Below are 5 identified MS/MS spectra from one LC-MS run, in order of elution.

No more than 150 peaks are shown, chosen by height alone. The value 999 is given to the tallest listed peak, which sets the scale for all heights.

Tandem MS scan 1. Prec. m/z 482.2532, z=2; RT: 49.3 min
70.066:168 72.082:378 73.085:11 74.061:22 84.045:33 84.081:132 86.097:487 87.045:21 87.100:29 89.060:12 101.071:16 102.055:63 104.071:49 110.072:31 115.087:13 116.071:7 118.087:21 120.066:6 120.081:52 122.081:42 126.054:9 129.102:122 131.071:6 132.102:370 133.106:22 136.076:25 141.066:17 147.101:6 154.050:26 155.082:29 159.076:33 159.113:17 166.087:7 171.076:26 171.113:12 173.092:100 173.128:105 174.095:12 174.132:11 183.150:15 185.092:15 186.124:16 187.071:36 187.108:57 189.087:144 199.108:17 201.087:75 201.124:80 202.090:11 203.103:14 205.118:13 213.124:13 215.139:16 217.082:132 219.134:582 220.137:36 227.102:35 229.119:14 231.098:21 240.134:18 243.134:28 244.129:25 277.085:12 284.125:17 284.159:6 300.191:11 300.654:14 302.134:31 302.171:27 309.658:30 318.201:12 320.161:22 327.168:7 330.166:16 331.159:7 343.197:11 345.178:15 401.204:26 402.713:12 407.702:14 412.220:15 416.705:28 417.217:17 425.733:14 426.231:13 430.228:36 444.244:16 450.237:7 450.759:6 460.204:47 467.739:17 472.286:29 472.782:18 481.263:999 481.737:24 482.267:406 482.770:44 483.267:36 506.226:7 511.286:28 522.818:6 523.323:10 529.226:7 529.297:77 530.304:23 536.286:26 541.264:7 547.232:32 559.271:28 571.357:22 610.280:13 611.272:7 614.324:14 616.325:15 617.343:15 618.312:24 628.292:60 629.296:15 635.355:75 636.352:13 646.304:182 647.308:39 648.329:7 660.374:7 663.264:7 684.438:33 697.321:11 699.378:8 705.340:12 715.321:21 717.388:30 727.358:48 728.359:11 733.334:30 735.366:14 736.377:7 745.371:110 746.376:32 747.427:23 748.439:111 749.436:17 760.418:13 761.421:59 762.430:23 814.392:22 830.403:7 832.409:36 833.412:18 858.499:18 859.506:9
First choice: SEKDSVVSL
Match confidence: 0.98
Close rivals: nothing close
Bond coverage: 7 of 8
Species: Homo sapiens
Annotated peaks: 72.082 (imm(V)) | 73.085 (imm(V) M+1) | 84.045 (imm(E-H2O)) | 84.081 (imm(K-NH3)) | 86.097 (imm(L/I)) | 87.100 (imm(L/I) M+1) | 102.055 (imm(E)) | 132.102 (y1+) | 133.106 (y1+ M+1) | 159.113 (SV-CO internal) | 187.108 (SV internal) | 189.087 (a2+) | 201.124 (y2-H2O+) | 217.082 (b2+) | 219.134 (y2+) | 220.137 (y2+ M+1) | 244.129 (KD internal) | 284.125 (DSV-H2O internal) | 300.191 (y3-H2O+) | 302.134 (DSV internal) | 318.201 (y3+) | 327.168 (b3-H2O+) | 331.159 (KDS internal) | 345.178 (b3+) | 401.204 (DSVV internal) | 407.702 (b8-H2O++) | 416.705 (b8++) | 430.228 (y8-NH3++) | 460.204 (b4+) | 529.226 (b5-H2O+) | 547.232 (b5+) | 618.312 (a6+) | 628.292 (b6-H2O+) | 629.296 (b6-H2O+ M+1) | 646.304 (b6+) | 647.308 (b6+ M+1) | 727.358 (b7-H2O+) | 728.359 (b7-H2O+ M+1) | 745.371 (b7+) | 746.376 (b7+ M+1) | 747.427 (y7+) | 814.392 (b8-H2O+) | 832.409 (b8+) | 833.412 (b8+ M+1)

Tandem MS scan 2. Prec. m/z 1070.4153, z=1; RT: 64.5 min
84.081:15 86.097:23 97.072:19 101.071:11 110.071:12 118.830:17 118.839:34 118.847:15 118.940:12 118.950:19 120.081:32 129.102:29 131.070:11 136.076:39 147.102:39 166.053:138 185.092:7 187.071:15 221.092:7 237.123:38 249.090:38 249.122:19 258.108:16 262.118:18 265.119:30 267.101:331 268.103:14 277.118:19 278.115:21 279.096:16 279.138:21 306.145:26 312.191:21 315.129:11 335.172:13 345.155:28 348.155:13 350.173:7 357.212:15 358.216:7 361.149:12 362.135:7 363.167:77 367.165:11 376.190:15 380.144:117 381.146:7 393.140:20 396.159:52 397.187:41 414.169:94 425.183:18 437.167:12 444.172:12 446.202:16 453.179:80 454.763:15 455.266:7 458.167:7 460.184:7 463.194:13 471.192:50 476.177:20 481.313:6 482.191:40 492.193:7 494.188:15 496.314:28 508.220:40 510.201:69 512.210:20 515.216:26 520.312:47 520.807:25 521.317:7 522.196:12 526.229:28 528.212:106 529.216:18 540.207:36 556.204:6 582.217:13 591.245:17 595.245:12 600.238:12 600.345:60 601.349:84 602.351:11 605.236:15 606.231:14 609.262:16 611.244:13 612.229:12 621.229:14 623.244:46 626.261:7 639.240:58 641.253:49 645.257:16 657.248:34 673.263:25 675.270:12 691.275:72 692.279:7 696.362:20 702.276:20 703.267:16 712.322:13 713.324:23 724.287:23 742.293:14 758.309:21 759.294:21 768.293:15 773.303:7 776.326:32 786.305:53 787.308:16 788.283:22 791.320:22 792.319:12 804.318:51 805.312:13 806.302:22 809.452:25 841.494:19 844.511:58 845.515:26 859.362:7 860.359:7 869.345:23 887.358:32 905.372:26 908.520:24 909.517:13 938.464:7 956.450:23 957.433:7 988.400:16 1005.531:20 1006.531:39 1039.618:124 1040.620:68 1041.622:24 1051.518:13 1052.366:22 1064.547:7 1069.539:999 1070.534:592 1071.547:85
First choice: TYDYGGFTM(ox)
Match confidence: 0.99
Close rivals: nothing close
Bond coverage: 7 of 8
Species: Homo sapiens
Annotated peaks: 120.081 (imm(F)) | 136.076 (imm(Y)) | 166.053 (y1+) | 221.092 (YG internal) | 237.123 (a2+) | 249.090 (y2-H2O+) | 249.122 (FT internal) | 262.118 (GGF internal) | 265.119 (b2+) | 267.101 (y2+) | 268.103 (y2+ M+1) | 278.115 (YGG internal) | 279.096 (YD internal) | 306.145 (GFT internal) | 350.173 (y3-CH4SO+) | 363.167 (GGFT internal) | 380.144 (b3+) | 381.146 (b3+ M+1) | 393.140 (DYGG internal) | 396.159 (y3-H2O+) | 414.169 (y3+) | 425.183 (YGGF internal) | 453.179 (y4-H2O+) | 471.192 (y4+) | 510.201 (y5-H2O+) | 528.212 (y5+) | 529.216 (y5+ M+1) | 582.217 (b5-H2O+) | 639.240 (b6-H2O+) | 657.248 (b6+) | 673.263 (y6-H2O+) | 691.275 (y6+) | 692.279 (y6+ M+1) | 776.326 (a7+) | 786.305 (b7-H2O+) | 787.308 (b7-H2O+ M+1) | 804.318 (b7+) | 806.302 (y7+) | 887.358 (b8-H2O+) | 905.372 (b8+)

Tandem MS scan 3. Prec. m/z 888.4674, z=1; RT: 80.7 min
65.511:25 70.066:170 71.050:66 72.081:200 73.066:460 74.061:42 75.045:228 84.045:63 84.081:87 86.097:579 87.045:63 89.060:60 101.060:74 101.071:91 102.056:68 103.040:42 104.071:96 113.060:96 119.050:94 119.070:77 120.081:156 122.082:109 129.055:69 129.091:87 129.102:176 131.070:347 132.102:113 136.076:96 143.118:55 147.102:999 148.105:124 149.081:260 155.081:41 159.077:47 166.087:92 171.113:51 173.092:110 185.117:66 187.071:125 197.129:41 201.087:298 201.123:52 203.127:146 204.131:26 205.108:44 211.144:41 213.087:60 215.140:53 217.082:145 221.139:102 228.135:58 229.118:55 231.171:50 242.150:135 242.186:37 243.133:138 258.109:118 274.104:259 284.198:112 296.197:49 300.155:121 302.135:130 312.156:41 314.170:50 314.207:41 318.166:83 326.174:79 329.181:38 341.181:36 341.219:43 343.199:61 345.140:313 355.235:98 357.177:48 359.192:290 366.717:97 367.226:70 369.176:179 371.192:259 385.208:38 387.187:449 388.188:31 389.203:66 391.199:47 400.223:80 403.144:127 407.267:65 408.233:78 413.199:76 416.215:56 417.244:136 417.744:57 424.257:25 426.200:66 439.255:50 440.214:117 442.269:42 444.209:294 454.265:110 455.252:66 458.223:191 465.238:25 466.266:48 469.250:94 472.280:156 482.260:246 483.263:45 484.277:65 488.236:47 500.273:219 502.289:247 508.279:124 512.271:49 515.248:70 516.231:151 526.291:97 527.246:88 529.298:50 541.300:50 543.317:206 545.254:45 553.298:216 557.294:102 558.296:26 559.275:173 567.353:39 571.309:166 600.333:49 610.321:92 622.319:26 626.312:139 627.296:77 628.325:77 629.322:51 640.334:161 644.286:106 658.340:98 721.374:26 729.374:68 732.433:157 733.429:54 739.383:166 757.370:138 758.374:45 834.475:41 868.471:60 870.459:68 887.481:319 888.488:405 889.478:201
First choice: SEGILAGEL
Match confidence: 0.99
Close rivals: nothing close
Bond coverage: 7 of 8
Annotated peaks: 84.045 (imm(E-H2O)) | 86.097 (imm(L/I)) | 102.056 (imm(E)) | 132.102 (y1+) | 217.082 (b2+) | 242.150 (LAG internal) | 243.133 (y2-H2O+) | 258.109 (AGE internal) | 274.104 (b3+) | 284.198 (GIL internal) | 300.155 (y3-H2O+) | 318.166 (y3+) | 355.235 (GILA internal) | 359.192 (a4+) | 369.176 (b4-H2O+) | 371.192 (y4-H2O+) | 387.187 (b4+) | 388.188 (b4+ M+1) | 389.203 (y4+) | 472.280 (a5+) | 482.260 (b5-H2O+) | 483.263 (b5-H2O+ M+1) | 484.277 (y5-H2O+) | 500.273 (b5+) | 502.289 (y5+) | 543.317 (a6+) | 553.298 (b6-H2O+) | 571.309 (b6+) | 600.333 (a7+) | 610.321 (b7-H2O+) | 628.325 (b7+) | 629.322 (b7+ M+1) | 729.374 (a8+) | 757.370 (b8+) | 758.374 (b8+ M+1) | 870.459 (p-H2O+)

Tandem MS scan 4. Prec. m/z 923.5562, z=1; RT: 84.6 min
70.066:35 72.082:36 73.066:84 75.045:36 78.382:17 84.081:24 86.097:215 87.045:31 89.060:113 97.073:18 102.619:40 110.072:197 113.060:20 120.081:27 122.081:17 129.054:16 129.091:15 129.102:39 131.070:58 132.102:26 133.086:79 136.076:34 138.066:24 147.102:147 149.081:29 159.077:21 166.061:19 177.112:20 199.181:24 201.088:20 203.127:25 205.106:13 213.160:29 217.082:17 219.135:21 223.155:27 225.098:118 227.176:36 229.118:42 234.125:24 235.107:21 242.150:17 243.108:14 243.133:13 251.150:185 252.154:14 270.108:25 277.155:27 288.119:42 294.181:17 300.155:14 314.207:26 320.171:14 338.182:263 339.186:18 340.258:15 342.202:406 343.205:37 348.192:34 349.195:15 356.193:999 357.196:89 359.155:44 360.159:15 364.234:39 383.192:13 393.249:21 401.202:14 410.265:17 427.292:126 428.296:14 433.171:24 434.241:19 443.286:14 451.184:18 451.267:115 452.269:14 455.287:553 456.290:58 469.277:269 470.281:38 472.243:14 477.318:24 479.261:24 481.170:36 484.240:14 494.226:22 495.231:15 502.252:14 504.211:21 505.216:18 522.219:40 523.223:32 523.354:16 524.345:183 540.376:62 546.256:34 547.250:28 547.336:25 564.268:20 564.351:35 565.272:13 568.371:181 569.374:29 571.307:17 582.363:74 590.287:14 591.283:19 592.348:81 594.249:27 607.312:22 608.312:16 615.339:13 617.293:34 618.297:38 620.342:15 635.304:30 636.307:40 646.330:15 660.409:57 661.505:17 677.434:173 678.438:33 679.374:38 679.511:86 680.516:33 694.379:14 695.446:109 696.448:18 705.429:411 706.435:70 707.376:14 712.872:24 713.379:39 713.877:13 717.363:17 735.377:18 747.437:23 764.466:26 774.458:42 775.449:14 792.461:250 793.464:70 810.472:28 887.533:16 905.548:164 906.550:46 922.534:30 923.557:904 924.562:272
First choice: LDIIIHSL
Match confidence: 0.99
Close rivals: nothing close
Bond coverage: 7 of 7
Species: Homo sapiens
Annotated peaks: 86.097 (imm(L/I)) | 110.072 (imm(H)) | 132.102 (y1+) | 199.181 (II-CO internal) | 219.135 (y2+) | 223.155 (IH-CO internal) | 225.098 (HS internal) | 227.176 (II internal) | 229.118 (b2+) | 251.150 (IH internal) | 252.154 (IH internal M+1) | 314.207 (a3+) | 338.182 (y3-H2O+) | 339.186 (y3-H2O+ M+1) | 340.258 (III internal) | 342.202 (b3+) | 343.205 (b3+ M+1) | 356.193 (y3+) | 357.196 (y3+ M+1) | 364.234 (IIH internal) | 427.292 (a4+) | 428.296 (a4+ M+1) | 451.267 (y4-H2O+) | 452.269 (y4-H2O+ M+1) | 455.287 (b4+) | 456.290 (b4+ M+1) | 469.277 (y4+) | 470.281 (y4+ M+1) | 477.318 (IIIH internal) | 540.376 (a5+) | 564.351 (y5-H2O+) | 568.371 (b5+) | 569.374 (b5+ M+1) | 582.363 (y5+) | 677.434 (y6-H2O+) | 678.438 (y6-H2O+ M+1) | 695.446 (y6+) | 696.448 (y6+ M+1) | 705.429 (b6+) | 706.435 (b6+ M+1) | 764.466 (a7+) | 774.458 (b7-H2O+) | 792.461 (b7+) | 793.464 (b7+ M+1) | 810.472 (y7+) | 905.548 (p-H2O+) | 906.550 (p-H2O+ M+1) | 923.557 (p+) | 924.562 (p+ M+1)

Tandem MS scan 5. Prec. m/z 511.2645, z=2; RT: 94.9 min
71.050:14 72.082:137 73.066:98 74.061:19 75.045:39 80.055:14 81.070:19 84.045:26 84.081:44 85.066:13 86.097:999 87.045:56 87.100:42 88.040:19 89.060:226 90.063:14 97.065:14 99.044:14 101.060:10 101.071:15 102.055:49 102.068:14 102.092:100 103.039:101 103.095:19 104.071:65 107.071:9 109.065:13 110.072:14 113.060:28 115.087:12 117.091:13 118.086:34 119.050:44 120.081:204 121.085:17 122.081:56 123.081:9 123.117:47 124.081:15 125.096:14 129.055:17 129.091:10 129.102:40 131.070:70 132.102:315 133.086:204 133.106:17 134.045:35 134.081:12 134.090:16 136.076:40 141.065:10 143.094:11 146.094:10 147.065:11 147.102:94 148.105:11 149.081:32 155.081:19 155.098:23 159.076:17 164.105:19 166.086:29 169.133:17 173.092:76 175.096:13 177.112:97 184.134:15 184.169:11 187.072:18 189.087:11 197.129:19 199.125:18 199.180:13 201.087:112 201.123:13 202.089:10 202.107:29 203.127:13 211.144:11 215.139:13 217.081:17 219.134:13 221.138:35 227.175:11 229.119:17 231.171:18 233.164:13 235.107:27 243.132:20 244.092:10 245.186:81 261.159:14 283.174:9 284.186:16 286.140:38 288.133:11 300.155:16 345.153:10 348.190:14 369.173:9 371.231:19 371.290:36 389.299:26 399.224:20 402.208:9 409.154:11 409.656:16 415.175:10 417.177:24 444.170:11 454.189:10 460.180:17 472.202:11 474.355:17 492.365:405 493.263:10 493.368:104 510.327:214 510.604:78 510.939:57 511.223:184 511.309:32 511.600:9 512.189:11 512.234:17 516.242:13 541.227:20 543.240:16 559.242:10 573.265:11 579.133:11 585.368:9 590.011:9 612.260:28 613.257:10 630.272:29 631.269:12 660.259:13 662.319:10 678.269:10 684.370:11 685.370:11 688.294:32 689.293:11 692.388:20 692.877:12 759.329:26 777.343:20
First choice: AEVDGASFLL
Match confidence: 0.99
Close rivals: nothing close
Bond coverage: 7 of 9
Species: Homo sapiens
Annotated peaks: 72.082 (imm(V)) | 84.045 (imm(E-H2O)) | 86.097 (imm(L/I)) | 87.100 (imm(L/I) M+1) | 88.040 (imm(D)) | 102.055 (imm(E)) | 120.081 (imm(F)) | 121.085 (imm(F) M+1) | 132.102 (y1+) | 133.106 (y1+ M+1) | 173.092 (a2+) | 201.087 (b2+) | 202.089 (b2+ M+1) | 227.175 (y2-H2O+) | 244.092 (DGA internal) | 245.186 (y2+) | 300.155 (b3+) | 348.190 (SFL internal) | 454.189 (b5-H2O+) | 472.202 (b5+) | 543.240 (b6+) | 612.260 (b7-H2O+) | 630.272 (b7+) | 759.329 (b8-H2O+) | 777.343 (b8+)

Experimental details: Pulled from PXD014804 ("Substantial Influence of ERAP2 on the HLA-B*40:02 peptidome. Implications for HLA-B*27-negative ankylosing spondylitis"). Sampled organism(s): Homo sapiens. Experimental condition: strain: HMy2.C1R transfected with HLA-B*40:02; material: B lymphoblastoid cells; extract: HLA class I-bound peptides (W6/32 immunoaffinity, acid elution). No enzymatic digestion preceded the measurement of these peptides. Acquired on Q Exactive with HCD.